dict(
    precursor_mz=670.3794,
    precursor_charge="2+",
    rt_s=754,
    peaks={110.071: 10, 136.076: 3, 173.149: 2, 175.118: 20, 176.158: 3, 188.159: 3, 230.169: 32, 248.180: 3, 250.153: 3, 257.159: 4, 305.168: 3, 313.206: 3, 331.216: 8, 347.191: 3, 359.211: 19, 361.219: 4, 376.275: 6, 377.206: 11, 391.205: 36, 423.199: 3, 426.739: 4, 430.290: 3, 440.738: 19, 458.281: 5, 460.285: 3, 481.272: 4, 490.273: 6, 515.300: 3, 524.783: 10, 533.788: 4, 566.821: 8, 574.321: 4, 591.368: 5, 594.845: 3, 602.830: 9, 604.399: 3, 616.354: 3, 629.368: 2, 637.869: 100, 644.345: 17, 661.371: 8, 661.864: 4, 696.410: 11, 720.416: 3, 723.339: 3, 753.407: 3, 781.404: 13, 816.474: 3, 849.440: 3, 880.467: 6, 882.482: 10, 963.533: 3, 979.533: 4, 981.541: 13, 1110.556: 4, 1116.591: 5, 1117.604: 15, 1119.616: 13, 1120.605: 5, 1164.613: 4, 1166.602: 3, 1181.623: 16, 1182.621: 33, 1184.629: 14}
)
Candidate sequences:
- [TMT6plex]-EVGEHVVSVR (firm, 99%)
Modified residues: a TMT 6/10/11-plex tag on the N-terminus | Chemical formula: C55[13C]4H99N16[15N]O18 | Mass error: -1.2 ppm | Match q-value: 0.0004 | From protein: CgABP260 (Q90WF0) | Protein positions: 1950-1959 | Protein's organism: Gallus gallus | Precursor neutral mass: 1338.744 Da | Residues the ladder does not order: none
Ions assigned: 175.118 is y1 +R, 361.219 is y3 +SV, 460.285 is y4 +V, 696.410 is y6 +HV, 882.482 is y8 +GE, 981.541 is y9 +V, 359.211 is b1 +[TMT6plex]-E, 458.281 is b2 +V, 515.300 is b3 +G, 644.345 is b4 +E, 781.404 is b5 +H, 391.205 is b5^2, 880.467 is b6 +V, 440.738 is b6^2, 979.533 is b7 +V, 490.273 is b7^2, 533.788 is b8^2 +S, 257.159 is y2-NH3, 963.533 is y9-H2O, 481.272 is b7-H2O^2, 524.783 is b8-H2O^2, 574.321 is b9-H2O^2, 331.216 is a1, 430.290 is a2, 753.407 is a5, 661.371 is parent-H2O^2, 661.864 is parent-NH3^2, 423.199 is internal-VGEH, 110.071 is imm. H, 230.169 is intact tag

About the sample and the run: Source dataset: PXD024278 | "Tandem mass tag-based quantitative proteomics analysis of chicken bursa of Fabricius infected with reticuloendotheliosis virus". Sample origin: Gallus gallus. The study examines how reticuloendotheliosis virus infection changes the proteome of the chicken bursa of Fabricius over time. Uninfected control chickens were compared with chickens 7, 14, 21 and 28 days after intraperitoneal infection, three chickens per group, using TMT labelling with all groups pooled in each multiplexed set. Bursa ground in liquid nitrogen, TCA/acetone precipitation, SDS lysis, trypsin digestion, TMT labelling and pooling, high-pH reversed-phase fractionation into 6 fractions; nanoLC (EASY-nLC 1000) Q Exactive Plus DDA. Conditions of this sample: strain: specific-pathogen-free chicken; material: bursa of Fabricius; fraction: 5. Protein digestion was performed with trypsin. The instrument in this experiment was Q Exactive Plus; ions were fragmented by HCD.